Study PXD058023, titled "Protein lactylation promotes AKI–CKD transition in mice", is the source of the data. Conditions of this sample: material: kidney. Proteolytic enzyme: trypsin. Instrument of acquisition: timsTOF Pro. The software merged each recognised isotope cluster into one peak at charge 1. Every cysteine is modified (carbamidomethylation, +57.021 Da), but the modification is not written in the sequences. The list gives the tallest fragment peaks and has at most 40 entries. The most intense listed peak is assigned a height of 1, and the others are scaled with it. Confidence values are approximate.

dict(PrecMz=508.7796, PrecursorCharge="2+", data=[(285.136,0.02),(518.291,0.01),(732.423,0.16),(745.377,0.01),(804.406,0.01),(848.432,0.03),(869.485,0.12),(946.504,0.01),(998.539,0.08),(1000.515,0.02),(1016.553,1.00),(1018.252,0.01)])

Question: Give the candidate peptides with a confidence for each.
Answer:
* FHK(+86.04)ETLR (high, 90%)

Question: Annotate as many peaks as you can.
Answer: {"y4": 518.291, "y5 +K(+86.04)": 732.423, "y6 +H": 869.485, "b2 +FH": 285.136, "precursor": 1016.553}

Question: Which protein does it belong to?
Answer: A-kinase anchor protein 8 (Akap8, Q9DBR0), residues 410 to 416.

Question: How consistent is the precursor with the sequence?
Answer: Calculation gives m/z 508.7798, hence an error of -0.4 ppm.

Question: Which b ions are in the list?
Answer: b2.